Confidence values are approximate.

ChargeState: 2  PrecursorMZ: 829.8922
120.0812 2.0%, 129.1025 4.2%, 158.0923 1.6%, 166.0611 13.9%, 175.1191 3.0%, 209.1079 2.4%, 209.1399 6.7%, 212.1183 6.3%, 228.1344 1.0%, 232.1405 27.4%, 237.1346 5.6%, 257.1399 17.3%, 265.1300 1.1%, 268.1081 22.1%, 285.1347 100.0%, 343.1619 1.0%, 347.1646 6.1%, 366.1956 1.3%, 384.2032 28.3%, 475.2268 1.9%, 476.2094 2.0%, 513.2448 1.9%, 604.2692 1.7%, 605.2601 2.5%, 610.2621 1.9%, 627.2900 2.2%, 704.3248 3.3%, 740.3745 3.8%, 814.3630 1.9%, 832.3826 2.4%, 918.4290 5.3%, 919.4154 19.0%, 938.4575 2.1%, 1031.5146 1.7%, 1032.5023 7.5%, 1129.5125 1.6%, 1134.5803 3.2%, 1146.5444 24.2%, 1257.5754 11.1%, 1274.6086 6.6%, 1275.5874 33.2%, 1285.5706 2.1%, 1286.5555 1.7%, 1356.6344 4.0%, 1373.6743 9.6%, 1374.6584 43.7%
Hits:
1. FHVQ[Deamidated]NLSQVEQ[Deamidated]DGR 85%
2. FHVQ[Deamidated]NLSQ[Deamidated]VEQDGR 10%
Mods: deamidation on Q4 and deamidation on Q11
Chemical formula: C70H107N21O26
Mass error: +0.1 ppm
Observed mass: 1657.770 Da
Residues the ladder does not order: F1-H2
What each peak is (best match): 120.0812 = F immonium, 158.0923 = y1-NH3+, 175.1191 = y1+, 209.1399 = int HV-CO, 228.1344 = int NL, 232.1405 = y2+, 237.1346 = int HV, 257.1399 = a2+, 285.1347 = b2+, 343.1619 = int VQ[Deamidated]N, 347.1646 = y3+, 366.1956 = b3-H2O+, 384.2032 = b3+, 476.2094 = y4+, 513.2448 = b4+, 605.2601 = y5+, 610.2621 = b5-NH3+, 627.2900 = b5+, 704.3248 = y6+, 740.3745 = b6+, 814.3630 = y7-H2O+, 832.3826 = y7+, 919.4154 = y8+, 1032.5023 = y9+, 1129.5125 = y10-NH3+, 1146.5444 = y10+, 1257.5754 = y11-H2O+, 1275.5874 = y11+, 1356.6344 = y12-H2O+, 1374.6584 = y12+

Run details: Sample details: organism: Spodoptera frugiperda; extract: in-gel tryptic digest. The digesting enzyme was trypsin. The instrument in this experiment was Q Exactive HF. Charge deconvolution was applied to those fragments whose charge was readable.